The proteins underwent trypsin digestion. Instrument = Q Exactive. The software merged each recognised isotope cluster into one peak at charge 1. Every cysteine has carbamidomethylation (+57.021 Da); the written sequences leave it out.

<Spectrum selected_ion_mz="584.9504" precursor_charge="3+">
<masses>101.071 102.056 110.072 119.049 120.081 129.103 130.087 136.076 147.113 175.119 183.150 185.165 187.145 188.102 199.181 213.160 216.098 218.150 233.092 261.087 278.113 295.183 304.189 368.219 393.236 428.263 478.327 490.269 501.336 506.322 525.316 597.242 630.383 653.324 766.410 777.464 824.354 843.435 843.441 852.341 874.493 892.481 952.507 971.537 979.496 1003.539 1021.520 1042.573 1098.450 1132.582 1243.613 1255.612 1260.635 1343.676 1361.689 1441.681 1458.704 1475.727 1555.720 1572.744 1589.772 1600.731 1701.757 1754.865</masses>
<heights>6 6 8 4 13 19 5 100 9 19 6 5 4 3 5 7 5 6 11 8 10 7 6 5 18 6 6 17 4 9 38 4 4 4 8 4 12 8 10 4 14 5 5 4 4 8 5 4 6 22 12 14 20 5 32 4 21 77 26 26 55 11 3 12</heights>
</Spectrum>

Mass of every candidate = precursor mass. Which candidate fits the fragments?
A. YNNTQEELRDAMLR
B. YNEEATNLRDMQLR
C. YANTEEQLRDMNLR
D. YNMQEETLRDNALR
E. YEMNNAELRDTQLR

Option: A; peptide: YNNTQEELRDAMLR.

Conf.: 0.99
Annotated peaks: {"101.071": "imm(Q)", "102.056": "imm(E)", "136.076": "imm(Y)", "175.119": "y1", "188.102": "int NT-28", "216.098": "int NT", "261.087": "b2-17", "278.113": "b2", "874.493": "y7", "1003.539": "y8", "1132.582": "y9", "1243.613": "y10-17", "1260.635": "y10", "1343.676": "y11-18", "1361.689": "y11", "1458.704": "y12-17", "1475.727": "y12", "1572.744": "y13-17", "1589.772": "y13"}